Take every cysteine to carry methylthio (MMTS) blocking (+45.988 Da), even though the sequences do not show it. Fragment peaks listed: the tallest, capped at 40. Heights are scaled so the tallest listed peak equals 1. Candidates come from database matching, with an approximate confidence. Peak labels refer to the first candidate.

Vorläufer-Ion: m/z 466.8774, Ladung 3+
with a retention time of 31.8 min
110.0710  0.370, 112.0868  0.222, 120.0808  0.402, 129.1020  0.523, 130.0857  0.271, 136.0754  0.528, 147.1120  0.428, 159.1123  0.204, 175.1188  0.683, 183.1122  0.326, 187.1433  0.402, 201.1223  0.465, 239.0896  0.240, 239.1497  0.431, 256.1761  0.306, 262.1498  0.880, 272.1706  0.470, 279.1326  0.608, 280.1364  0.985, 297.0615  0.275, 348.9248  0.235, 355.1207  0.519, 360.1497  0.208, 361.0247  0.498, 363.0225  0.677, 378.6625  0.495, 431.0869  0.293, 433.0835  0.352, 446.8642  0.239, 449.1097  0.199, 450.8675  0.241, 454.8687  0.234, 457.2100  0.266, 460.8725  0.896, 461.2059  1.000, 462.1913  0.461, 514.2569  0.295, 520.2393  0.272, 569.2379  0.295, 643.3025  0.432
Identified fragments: 175.1188 y1 +R | 262.1498 y2 +S | 378.6625 y6^2 | 256.1761 b2 +VR | 514.2569 b4 +EE | 643.3025 b5 +E | 462.1913 b7^2 +IE[+37.9469] | 569.2379 b9^2 +VD | 360.1497 y3-17 | 239.1497 b2-17 | 120.0808 b2-17^2 | 460.8725 precursor-18^3 | 112.0868 immonium R-17 | 461.2059 precursor-18^3 M+1
Sequence: VREEEIEVDSR plus a calcium ion in place of two protons (+37.947 Da), site not determined
Chance of being right: 0.90
Measured neutral mass: 1397.610 Da

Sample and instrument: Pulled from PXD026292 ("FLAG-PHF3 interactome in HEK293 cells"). Organism(s): Homo sapiens. Sample details: strain: HEK293T; material: cells (anti-FLAG immunoprecipitate); treatment: empty vector control; time: 48 h after transfection; extract: glycine eluate, trypsin digest. Protease for the digest: trypsin. Recorded with HCD fragmentation (instrument: Q Exactive).